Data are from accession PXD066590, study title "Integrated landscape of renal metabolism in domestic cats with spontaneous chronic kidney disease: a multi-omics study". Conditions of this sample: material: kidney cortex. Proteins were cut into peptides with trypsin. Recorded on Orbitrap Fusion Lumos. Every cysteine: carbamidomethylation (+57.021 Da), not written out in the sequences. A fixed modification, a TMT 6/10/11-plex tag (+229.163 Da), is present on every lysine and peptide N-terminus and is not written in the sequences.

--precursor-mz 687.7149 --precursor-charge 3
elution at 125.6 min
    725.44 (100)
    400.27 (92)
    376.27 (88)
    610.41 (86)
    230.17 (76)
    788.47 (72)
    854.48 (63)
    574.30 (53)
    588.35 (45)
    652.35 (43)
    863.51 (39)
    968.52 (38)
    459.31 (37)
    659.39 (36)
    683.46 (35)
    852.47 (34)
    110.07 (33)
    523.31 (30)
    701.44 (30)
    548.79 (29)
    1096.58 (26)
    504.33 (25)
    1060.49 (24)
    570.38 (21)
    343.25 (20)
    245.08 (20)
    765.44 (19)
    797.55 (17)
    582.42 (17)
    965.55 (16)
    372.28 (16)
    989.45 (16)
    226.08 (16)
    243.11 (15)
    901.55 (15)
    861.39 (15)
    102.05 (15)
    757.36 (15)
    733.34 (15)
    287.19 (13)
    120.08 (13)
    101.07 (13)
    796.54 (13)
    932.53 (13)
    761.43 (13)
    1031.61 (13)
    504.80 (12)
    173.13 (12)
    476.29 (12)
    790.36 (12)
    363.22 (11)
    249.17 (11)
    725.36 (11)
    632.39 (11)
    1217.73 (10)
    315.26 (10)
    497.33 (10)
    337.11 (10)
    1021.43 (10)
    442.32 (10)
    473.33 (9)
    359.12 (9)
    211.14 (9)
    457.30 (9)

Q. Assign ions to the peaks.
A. 376.27 is y1 +K, 523.31 is y2 +M(ox), 652.35 is y3 +E, 765.44 is y4 +L, 852.47 is y5 +S, 965.55 is y6 +L, 287.19 is b1 +G, 400.27 is b2 +L, 497.33 is b3 +P, 610.41 is b4 +I, 725.44 is b5 +D, 854.48 is b6 +E, 968.52 is b7 +N, 1096.58 is b8 +Q, 459.31 is y2-CH4SO, 588.35 is y3-CH4SO, 701.44 is y4-CH4SO, 788.47 is y5-CH4SO, 901.55 is y6-CH4SO, 372.28 is a2, 582.42 is a4, 211.14 is int. LP, 243.11 is int. NQ, 245.08 is int. DE, 359.12 is int. DEN, 101.07 is Q immonium, 102.05 is E immonium, 230.17 is intact tag

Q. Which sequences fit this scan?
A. GLPIDENQLSLEM(ox)K (firm)